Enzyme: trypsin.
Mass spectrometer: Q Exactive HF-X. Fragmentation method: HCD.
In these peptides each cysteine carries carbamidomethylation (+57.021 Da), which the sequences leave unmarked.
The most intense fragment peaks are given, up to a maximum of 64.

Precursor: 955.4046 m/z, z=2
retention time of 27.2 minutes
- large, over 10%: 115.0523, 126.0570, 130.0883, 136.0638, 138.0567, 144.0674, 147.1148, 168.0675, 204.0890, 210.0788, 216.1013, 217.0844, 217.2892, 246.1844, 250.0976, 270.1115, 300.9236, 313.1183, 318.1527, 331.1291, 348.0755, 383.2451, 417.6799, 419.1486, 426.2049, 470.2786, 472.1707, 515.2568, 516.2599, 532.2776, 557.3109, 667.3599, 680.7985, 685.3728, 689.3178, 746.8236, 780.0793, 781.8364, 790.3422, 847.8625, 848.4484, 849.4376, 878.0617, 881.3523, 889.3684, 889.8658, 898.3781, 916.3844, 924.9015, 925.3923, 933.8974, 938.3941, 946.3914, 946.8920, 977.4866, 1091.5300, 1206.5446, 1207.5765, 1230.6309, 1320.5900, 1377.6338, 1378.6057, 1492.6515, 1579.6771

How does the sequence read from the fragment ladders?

The precursor appears at m/z 955.4046 with charge 2+; its neutral mass is 1908.795 Da.

y series, reading in from the C-terminus, initial value water plus a proton (19.018):
y1 147.1148: +128.0970 = K
y2 246.1844: +99.0696 = V
y3 383.2451: +137.0607 = H
y4 470.2786: +87.0335 = S
y5 557.3109: +87.0323 = S
y6 685.3728: +128.0619 = Q
y7 848.4484: +163.0756 = Y
y8 977.4866: +129.0382 = E
y9 1091.5300: +114.0434 = N
y10 1206.5446: +115.0146 = D
y11 1320.5900: +114.0454 = N
y13 1492.6515: +172.0615 = possibly D + G (order not shown)
y14 1579.6771: +87.0256 = S
Whole peptide (MH+) minus the last y ion: 330.12 = an unresolved gap

b ladder, read from the N-terminal end, beginning with a proton (1.007):
b 115.0523: +114.0450 = possibly N, or G + G
b 216.1013: +101.0490 = T
b 331.1291: +115.0278 = D

Result: {114.0450}TDS{172.0615}NDNEYQSSHVK, incomplete where a mass is shown.

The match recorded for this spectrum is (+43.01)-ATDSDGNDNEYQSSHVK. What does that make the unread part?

114.0450 = (+43.01)-A (calculated 114.043)
172.0615 = DG (calculated 172.048)
Calculated mass 1908.772 Da; observed 1908.795 Da.

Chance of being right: 0.85
What each peak is: b1 = 115.05 | y1-NH3 = 130.09 | y1 = 147.11 | b2 = 216.10 | int. TD = 217.08 | y2 = 246.18 | b3-H2O = 313.12 | b3 = 331.13 | y3 = 383.25 | int. TDSD = 419.15 | y4 = 470.28 | y5 = 557.31 | y6-H2O = 667.36 | y12-NH3 2+ = 680.80 | y6 = 685.37 | y12 2+ = 689.32 | y13 2+ = 746.82 | y14-NH3 2+ = 781.84 | y14 2+ = 790.34 | y15 2+ = 847.86 | y7 = 848.45 | y16-H2O 2+ = 889.37 | y16-NH3 2+ = 889.87 | y16 2+ = 898.38 | parent-H2O 2+ = 946.39 | parent-NH3 2+ = 946.89 | y8 = 977.49 | y9 = 1091.53 | y10 = 1206.54 | y11 = 1320.59 | y12 = 1377.63 | y13 = 1492.65 | y14 = 1579.68